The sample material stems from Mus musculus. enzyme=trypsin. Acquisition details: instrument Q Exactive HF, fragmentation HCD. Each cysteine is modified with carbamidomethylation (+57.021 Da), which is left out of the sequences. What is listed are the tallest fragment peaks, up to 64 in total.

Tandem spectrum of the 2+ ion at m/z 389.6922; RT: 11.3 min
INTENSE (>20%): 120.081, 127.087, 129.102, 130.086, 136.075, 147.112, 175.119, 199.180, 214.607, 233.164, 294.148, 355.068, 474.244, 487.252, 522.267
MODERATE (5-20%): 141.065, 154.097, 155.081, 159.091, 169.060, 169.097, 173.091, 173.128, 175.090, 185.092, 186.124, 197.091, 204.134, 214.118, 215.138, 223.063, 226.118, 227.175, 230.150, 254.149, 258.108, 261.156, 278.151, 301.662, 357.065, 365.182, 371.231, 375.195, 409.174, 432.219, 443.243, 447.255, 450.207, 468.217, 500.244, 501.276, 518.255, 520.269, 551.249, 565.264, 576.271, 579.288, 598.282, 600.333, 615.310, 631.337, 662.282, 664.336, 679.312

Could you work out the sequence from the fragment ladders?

For precursor m/z 389.6922 and charge 2+: neutral mass 777.370 Da.

From a start of water plus a proton (19.018), the y ions read from the C-terminal end:
y1 147.112: +128.094 = K
y2 294.148: +147.036 = M(+15.99)
y3 409.174: +115.026 = D
y 565.264: +156.090 = maybe R, or G + V; order not shown
y 679.312: +114.048 = N
Taking the last y ion from MH+ leaves 99.07 = V

Sequence with mass gaps: VN[156.090]DM[+15.9949]K.

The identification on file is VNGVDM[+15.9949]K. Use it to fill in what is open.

156.090 = GV (calculated 156.090)
The whole peptide comes to 777.369 Da, against 777.370 measured.

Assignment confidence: 98%
Matched peaks: y1-H2O+ 129.102, y1-NH3+ 130.086, y1+ 147.112, a2+ 186.124, b2-NH3+ 197.091, b2+ 214.118, y2-CH4SO+ 230.150, y2+ 294.148, y3+ 409.174, y5+ 565.264, y6-CH4SO+ 615.310, y6-NH3+ 662.282, y6+ 679.312